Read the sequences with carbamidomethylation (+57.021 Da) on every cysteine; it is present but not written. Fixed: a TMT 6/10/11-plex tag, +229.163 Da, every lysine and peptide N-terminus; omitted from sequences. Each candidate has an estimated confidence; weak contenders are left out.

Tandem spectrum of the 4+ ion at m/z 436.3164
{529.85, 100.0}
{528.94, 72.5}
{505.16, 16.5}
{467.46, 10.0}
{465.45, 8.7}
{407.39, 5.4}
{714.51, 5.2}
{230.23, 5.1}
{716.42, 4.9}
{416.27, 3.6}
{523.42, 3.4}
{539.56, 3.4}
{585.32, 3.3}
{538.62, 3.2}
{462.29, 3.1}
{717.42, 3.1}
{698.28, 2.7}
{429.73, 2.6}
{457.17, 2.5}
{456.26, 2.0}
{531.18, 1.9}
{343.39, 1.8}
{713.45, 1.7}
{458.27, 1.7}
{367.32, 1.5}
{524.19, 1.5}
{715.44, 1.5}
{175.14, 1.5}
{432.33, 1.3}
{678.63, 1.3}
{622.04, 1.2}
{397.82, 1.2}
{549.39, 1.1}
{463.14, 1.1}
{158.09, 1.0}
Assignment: ILKPVKK [probable]
Chemical formula: C72[13C]16H156N14[15N]4O16; Theoretical neutral mass: 1741.2365 Da; Mass error: +0.0 ppm; Matched intensity: 17%; Measured neutral mass: 1741.236 Da
Explained peaks: 407.39 [b3^2], 429.73 [y5^3], 465.45 [y4^2], 467.46 [y6^3], 505.16 [b5^2], 716.42 [y2-NH3]

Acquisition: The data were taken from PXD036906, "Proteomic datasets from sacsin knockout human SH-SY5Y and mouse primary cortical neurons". Sample source (organism): Mus musculus. Digested with trypsin. For these spectra the fragmentation method was CID. Fragments were measured at unit resolution, so match them within 0.5 m/z.